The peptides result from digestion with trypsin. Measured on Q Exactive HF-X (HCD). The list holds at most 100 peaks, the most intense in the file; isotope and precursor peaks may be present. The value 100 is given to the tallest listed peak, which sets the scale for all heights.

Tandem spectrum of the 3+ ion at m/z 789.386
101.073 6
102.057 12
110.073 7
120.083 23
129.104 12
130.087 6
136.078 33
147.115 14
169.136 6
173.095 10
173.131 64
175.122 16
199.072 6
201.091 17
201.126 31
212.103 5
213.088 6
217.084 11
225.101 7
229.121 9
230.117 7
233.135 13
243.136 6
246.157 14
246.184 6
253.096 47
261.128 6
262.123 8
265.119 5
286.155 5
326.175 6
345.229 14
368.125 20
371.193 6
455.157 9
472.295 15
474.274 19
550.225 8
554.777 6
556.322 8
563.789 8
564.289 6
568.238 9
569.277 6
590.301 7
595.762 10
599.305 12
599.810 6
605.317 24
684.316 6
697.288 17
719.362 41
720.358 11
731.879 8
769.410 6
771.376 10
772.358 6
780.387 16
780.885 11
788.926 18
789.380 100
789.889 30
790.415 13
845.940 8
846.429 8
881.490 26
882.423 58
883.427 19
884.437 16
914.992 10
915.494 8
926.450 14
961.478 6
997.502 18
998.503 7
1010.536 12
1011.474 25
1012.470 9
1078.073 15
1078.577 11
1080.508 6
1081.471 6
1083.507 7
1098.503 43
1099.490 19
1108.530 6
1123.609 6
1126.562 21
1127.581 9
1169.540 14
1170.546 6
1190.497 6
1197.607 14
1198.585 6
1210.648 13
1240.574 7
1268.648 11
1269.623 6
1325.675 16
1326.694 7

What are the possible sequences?
TVGFNHIDLEAASEYNMEVAR
Conf.: 0.99

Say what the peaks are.
  175.122 y1
  246.157 y2
  345.229 y3
  474.274 y4
  605.317 y5
  719.362 y6
  882.423 y7
  1011.474 y8
  1098.503 y9
  1169.540 y10
  1240.574 y11
  1083.507 y19++
  201.126 b2
  769.410 b7
  1126.562 b10
  563.789 b10++
  1197.607 b11
  599.305 b11++
  1268.648 b12
  1081.471 y9-NH3
  554.777 b10-H2O++
  590.301 b11-H2O++
  173.131 a2
  789.380 precursor+++
  173.095 int(EA-CO)
  199.072 int(SE-H2O)
  201.091 int(EA)
  217.084 int(SE)
  229.121 int(ID)
  230.117 int(AAS)
  243.136 int(LE)
  262.123 int(FN)
  102.057 imm E
  110.073 imm H
  120.083 imm F
  136.078 imm Y
  564.289 b10++ iso1
  599.810 b11++ iso1
  883.427 y7 iso1
  884.437 y7 iso2
  1012.470 y8 iso1
  1170.546 y10 iso1
Further peaks fit a co-eluting peptide: DHDSLEPVEYFVK, charge 2, m/z 789.39; its peaks: y1 147.115, y2 246.184, b2 253.096, b3 368.125, b4 455.157, y4 556.322, b6 697.288, y7 881.490, y8 1010.536, y10 1210.648, y11 1325.675